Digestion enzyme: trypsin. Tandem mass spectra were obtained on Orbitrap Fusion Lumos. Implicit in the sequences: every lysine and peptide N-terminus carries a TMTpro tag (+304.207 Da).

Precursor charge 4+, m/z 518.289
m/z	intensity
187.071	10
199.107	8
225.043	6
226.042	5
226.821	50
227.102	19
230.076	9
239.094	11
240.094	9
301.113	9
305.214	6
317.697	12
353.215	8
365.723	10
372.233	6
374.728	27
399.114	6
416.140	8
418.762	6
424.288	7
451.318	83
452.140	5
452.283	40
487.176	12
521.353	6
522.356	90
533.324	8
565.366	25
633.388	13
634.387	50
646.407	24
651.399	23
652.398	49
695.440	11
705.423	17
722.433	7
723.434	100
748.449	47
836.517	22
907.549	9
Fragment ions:
ion	m/z
y(1)	451.318
y(2)	522.356
y(3)	651.399
y(4)	748.449
y(4)²⁺	374.728
b(1)	452.283
b(2)	565.366
b(3)	652.398
b(4)	723.434
b(5)	836.517
b(6)	907.549
y(3)-H2O	633.388
y(4)-H2O²⁺	365.723
b(3)-H2O	634.387
b(4)-H2O	705.423
a(1)	424.288
a(4)	695.440
GE internal	187.071
PE-CO internal	199.107
PE internal	227.102
ND internal	230.076
GEN internal	301.113
GEND internal	416.140
cleaved tag	305.214
Potential peptides:
1) FLSALAGENDPEAK	99%
Mods: only the fixed ones | Formula: C80[13C]14H150N18[15N]4O29 | Bond coverage: 10 of 13 | Order not shown by the fragments: G7-D10